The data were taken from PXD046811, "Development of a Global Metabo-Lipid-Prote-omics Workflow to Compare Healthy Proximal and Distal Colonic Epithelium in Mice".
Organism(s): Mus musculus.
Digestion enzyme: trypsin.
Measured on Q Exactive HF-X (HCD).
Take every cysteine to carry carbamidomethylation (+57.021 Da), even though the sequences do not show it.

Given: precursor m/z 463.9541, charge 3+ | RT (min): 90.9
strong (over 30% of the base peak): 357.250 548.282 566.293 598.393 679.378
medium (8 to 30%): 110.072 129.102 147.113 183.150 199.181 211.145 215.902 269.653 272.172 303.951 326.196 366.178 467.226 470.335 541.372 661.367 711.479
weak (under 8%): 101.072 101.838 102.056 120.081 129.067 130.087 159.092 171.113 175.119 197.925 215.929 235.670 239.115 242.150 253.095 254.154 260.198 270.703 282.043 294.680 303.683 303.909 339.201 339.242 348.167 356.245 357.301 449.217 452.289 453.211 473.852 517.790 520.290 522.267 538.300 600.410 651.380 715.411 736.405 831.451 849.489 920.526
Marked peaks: {"147.113": "y1 +K", "260.198": "y2 +L", "357.250": "y3 +P", "470.335": "y4 +L", "235.670": "y4^2", "541.372": "y5 +A", "598.393": "y6 +G", "711.479": "y7 +L", "356.245": "y7^2", "366.178": "b3 +IDH", "467.226": "b4 +T", "566.293": "b5 +V", "679.378": "b6 +L", "849.489": "b8 +LG", "920.526": "b9 +A", "129.102": "y1-18", "130.087": "y1-17", "339.242": "y3-18", "348.167": "b3-18", "449.217": "b4-18", "548.282": "b5-18", "661.367": "b6-18", "538.300": "a5", "651.380": "a6", "101.072": "GA-28 internal", "129.067": "GA internal", "171.113": "LG internal", "183.150": "LP-28 internal", "211.145": "LP internal", "239.115": "HT internal", "242.150": "LGA internal", "253.095": "DH internal", "339.201": "GALP internal", "453.211": "DHTV internal", "110.072": "Imm-H"}
Peptide matches:
#1 IDHTVLLGALPLK 99%
Modified residues: none | Precursor mass error: +1.0 ppm | Share of listed intensity explained: 79% | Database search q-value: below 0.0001 | From protein: Phosphatidylglycerophosphatase and protein-tyrosine phosphatase 1 (Ptpmt1, Q66GT5) | Location: 41-53 | Measured neutral mass: 1388.840 Da | Order not fixed by the main ion series: I1-H3